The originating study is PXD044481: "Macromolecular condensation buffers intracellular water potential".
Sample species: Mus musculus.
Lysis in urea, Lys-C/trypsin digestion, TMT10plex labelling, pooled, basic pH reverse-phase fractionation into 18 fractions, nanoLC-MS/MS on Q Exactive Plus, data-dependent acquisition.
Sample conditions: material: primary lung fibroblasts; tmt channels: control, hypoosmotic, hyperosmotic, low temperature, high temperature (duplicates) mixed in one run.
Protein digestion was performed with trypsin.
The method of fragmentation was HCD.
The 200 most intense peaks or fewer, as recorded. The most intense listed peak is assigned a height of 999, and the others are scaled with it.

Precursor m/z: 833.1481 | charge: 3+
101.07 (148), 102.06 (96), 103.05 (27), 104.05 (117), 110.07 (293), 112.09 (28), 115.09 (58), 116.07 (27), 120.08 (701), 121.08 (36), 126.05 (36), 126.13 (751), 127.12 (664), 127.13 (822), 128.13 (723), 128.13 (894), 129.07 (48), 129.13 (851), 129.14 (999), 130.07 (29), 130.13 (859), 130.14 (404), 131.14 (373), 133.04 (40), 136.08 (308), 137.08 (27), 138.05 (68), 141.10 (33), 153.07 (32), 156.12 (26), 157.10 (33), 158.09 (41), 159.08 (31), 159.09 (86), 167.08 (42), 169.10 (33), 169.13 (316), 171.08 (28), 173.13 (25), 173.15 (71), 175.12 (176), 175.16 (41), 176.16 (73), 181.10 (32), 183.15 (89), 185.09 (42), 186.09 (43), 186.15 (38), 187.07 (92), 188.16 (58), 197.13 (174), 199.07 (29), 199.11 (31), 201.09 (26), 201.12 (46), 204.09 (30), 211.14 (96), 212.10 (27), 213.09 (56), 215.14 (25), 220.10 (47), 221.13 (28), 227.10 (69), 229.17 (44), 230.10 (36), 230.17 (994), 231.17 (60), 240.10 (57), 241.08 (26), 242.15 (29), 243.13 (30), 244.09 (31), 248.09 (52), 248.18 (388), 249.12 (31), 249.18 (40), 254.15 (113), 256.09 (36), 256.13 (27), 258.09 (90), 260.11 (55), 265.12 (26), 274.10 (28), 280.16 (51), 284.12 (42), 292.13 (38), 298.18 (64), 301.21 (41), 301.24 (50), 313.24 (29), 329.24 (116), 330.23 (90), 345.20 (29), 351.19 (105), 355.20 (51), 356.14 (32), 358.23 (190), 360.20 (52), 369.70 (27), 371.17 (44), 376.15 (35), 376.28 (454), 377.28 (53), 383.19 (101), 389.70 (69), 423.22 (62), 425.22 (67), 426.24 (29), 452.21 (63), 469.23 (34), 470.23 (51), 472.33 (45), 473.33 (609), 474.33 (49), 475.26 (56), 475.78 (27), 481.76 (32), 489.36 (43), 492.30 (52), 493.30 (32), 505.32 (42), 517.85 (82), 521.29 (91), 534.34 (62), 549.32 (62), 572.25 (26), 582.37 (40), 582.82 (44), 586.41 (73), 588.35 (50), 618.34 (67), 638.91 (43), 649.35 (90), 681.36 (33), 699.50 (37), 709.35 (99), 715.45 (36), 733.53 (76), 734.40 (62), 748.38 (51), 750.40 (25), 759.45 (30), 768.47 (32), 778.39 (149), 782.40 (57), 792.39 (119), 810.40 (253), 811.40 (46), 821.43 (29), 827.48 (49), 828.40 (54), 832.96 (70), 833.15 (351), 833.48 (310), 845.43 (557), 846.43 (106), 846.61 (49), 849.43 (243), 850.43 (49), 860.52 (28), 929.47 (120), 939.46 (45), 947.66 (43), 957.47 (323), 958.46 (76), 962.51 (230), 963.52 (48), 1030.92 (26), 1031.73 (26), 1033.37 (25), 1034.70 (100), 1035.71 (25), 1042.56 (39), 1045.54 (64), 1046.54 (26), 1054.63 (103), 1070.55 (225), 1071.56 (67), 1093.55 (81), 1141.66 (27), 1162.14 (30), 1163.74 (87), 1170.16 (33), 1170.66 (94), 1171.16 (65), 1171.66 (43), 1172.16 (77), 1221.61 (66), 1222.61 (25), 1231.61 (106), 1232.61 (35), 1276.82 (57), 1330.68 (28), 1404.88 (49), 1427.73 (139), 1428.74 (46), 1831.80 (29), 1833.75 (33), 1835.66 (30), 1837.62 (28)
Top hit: [+229.1629]-QYQEALMQLESTLK[+229.1629]K[+229.1629]
Probability correct: 99%
Modified residues: a TMT 6/10/11-plex tag on the N-terminus, a TMT 6/10/11-plex tag on K14 and a TMT 6/10/11-plex tag on K15; Calculated mass: 2496.4230 Da; Precursor mass error: -0.2 ppm; Matched intensity: 53%; Cleavages seen: 14 of 14; Protein match: Cytochrome P450 20A1 (Cyp20a1, Q8BKE6); Taxon: Mus musculus; Observed mass: 2496.422 Da
Peak annotations:
101.07  Q immonium
102.06  E immonium
104.05  M immonium
126.13  tag reporter
127.12  tag reporter
127.13  tag reporter
128.13  tag reporter
128.13  tag reporter
129.13  tag reporter
129.14  tag reporter
130.13  tag reporter
130.14  tag reporter
131.14  tag reporter
136.08  Y immonium
137.08  Y immonium isotope
230.17  whole tag
231.17  whole tag isotope
330.23  a1
358.23  b1
376.28  y1
377.28  y1 isotope
517.85  y5^2
521.29  b2
582.37  y6^2
638.91  y7^2
649.35  b3
733.53  y2
750.40  a4
768.47  y9^2
778.39  b4
821.43  a5
827.48  parent-NH3^3
833.15  parent^3
833.48  parent^3 isotope
846.61  y3
849.43  b5
850.43  b5 isotope
860.52  y11^2
947.66  y4
962.51  b6
963.52  b6 isotope
1034.70  y5
1035.71  y5 isotope
1093.55  b7
1163.74  y6
1221.61  b8
1222.61  b8 isotope
1276.82  y7
1404.88  y8